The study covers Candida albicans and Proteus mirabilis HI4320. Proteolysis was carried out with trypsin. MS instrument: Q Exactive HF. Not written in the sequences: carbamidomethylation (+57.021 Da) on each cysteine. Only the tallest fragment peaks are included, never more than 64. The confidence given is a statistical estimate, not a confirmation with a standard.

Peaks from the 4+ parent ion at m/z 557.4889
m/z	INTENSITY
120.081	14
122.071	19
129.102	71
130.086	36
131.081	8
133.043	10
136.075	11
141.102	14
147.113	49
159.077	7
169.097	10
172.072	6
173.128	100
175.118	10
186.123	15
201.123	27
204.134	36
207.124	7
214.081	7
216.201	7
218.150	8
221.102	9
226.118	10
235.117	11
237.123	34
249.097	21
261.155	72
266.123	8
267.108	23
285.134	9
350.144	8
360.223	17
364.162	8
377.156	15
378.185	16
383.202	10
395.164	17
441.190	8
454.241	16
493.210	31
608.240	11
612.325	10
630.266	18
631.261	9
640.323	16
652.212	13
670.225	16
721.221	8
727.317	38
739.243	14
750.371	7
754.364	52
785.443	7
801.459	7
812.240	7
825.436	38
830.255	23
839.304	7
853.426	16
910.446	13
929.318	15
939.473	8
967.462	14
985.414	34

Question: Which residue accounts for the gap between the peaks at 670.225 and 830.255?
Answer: The observed gap, 160.030, agrees with the residue mass of cysteine (C) with carbamidomethylation, 160.031.

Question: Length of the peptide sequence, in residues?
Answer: 20 amino acid residues.

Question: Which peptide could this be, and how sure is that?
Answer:
1) EHQCDCVISLGGGSPHDCAK	confident, 99%

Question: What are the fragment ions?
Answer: 129.102 (y1-18), 147.113 (y1), 727.317 (y6), 130.086 (y1-17), 985.414 (y10), 493.210 (y4), 201.123 (y2-17), 267.108 (b2), 830.255 (b6), 249.097 (b2-18), 630.266 (y5), 395.164 (b3), 670.225 (b5), 377.156 (b3-18), 929.318 (b7), 652.212 (b5-18), 133.043 (imm(C(cam))), 218.150 (y2), 350.144 (int. PHD), 364.162 (y6(2+)), 812.240 (b6-18), 172.072 (int. GGG)

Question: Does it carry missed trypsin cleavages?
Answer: No site was missed.

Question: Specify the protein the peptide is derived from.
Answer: Probable alcohol dehydrogenase (PMI0657, B4ESZ6, Proteus mirabilis), residues 86 to 105.

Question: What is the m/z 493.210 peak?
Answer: m/z 493.210 is y4: the last 4 residues (DCAK), charge 1+.

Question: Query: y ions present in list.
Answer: y1, y2, y4, y5, y6 and y10.